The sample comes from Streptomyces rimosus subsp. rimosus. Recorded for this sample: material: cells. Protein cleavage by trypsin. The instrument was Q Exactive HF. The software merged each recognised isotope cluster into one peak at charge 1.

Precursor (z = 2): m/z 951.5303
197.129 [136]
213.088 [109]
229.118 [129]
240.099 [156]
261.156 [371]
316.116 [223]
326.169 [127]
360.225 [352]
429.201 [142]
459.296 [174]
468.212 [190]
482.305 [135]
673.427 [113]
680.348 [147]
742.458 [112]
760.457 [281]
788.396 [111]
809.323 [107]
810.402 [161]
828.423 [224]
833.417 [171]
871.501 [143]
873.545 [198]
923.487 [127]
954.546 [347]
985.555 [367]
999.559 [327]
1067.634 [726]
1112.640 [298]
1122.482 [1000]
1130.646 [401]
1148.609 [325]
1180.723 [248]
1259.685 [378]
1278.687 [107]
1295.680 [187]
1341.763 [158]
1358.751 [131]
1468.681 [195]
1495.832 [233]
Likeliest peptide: GMLFLDLIQEGNLGLIR
Assignment confidence: fairly confident
Not ruled out: none found
Precursor mass error: +0.8 ppm | Matched intensity: 9% | Observed mass: 1901.046 Da | Order not shown by the fragments: G1-L7, G11-R17
Peak annotations: 742.458 -> y7; 871.501 -> y8; 999.559 -> y9; 1112.640 -> y10